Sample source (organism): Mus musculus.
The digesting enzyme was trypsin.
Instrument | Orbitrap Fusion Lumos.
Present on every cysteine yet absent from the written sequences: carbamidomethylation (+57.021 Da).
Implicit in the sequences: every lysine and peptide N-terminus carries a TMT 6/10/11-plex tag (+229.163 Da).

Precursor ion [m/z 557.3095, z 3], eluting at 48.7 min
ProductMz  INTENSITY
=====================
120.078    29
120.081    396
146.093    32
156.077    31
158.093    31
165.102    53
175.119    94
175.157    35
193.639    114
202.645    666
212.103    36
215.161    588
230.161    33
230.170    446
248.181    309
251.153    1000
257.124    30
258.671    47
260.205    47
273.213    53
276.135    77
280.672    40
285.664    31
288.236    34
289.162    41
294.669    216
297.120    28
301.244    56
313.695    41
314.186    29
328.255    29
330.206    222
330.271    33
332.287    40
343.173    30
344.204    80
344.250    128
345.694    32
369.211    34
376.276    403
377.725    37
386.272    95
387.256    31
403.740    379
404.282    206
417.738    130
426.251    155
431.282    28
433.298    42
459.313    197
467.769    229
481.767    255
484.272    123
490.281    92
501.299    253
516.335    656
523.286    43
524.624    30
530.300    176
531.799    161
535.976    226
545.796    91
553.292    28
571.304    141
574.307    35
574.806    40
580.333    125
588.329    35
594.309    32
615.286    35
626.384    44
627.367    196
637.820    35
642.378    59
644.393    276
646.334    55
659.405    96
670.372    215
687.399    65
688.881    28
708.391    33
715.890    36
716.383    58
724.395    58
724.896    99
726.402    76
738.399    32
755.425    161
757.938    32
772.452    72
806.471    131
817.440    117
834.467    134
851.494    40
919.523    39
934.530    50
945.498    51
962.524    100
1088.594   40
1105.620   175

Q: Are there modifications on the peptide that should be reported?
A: Yes. The peptide carries the following: deamidation on N2 and oxidation on M9.

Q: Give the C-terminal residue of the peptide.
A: Lysine, written K.

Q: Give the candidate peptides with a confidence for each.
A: RN[Deamidated]SVFQQGM[Oxidation]K
Est. probability: 99%

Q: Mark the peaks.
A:
120.081: imm F
193.639: b1^2+
230.170: cleaved tag
251.153: b2^2+
285.664: b3-H2O^2+
294.669: b3^2+
344.204: b4^2+
376.276: y1
386.272: b1
417.738: b5^2+
459.313: y2-CH4SO
481.767: b6^2+
484.272: b2-NH3
501.299: b2
516.335: y3-CH4SO
535.976: parent-CH4SO^3+
545.796: b7^2+
571.304: b3-NH3
574.307: b8^2+
574.806: b8^2+ isotope
580.333: y3
588.329: b3
644.393: y4-CH4SO
659.405: a4
670.372: b4-NH3
687.399: b4
708.391: y4
772.452: y5-CH4SO
806.471: a5
817.440: b5-NH3
834.467: b5
919.523: y6-CH4SO
934.530: a6
945.498: b6-NH3
962.524: b6
1105.620: y8-CH4SO

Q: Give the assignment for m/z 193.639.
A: That's b1^2+ at m/z 193.639, in other words the first residue (R), charge 2+.

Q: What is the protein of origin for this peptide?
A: Sodium/potassium-transporting ATPase subunit alpha-1 (Atp1a1, Q8VDN2), residues 941 to 950; number of other genes with the same peptide: 2.

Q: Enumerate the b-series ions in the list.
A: b1, b2, b3, b4, b5, b6, b7 and b8.